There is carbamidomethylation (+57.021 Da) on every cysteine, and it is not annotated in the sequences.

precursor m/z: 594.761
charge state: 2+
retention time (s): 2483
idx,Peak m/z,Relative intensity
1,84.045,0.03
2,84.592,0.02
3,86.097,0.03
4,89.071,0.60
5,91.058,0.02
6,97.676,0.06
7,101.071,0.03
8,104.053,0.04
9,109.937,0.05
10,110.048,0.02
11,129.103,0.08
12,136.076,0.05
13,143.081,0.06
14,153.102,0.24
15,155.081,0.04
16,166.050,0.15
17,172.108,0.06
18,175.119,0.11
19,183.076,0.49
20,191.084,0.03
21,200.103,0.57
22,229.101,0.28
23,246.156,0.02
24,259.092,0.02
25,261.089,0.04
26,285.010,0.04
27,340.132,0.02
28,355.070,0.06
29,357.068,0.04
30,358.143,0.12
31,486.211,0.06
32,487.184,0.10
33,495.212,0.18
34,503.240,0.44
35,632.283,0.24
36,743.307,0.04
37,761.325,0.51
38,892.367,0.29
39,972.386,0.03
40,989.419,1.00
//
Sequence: AQPMEEPCAR
Assignment confidence: very high
Could also be: -
PTMs: only the fixed ones
Molecular formula: C47H77N15O17S2
Matched intensity: 75%
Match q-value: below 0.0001
Protein: SAM-dependent MTase RsmB/NOP-type domain-containing protein (LtaPh_1712800, A0A640KE08)
Protein positions: 1143-1152
Order taken from the database: A1-Q2, P7-C8
Peak labels:
- 84.05: immonium E-18
- 101.07: immonium Q
- 104.05: immonium M
- 172.11: a(2)
- 175.12: y(1)
- 183.08: b(2)-17
- 200.10: b(2)
- 229.10: int PM
- 246.16: y(2)
- 259.09: int EE
- 261.09: int ME
- 340.13: int PME-18
- 358.14: int PME
- 486.21: y(4)-17
- 487.18: int PMEE
- 495.21: y(8)^2
- 503.24: y(4)
- 632.28: y(5)
- 743.31: y(6)-18
- 761.33: y(6)
- 892.37: y(7)
- 972.39: y(8)-17
- 989.42: y(8)

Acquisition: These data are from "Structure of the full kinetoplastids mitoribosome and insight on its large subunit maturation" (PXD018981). Organisms in this study: Leishmania tarentolae and Trypanosoma cruzi cruzi. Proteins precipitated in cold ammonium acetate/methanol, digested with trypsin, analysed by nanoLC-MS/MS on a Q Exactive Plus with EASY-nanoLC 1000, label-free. Proteins were digested with trypsin. These are HCD spectra.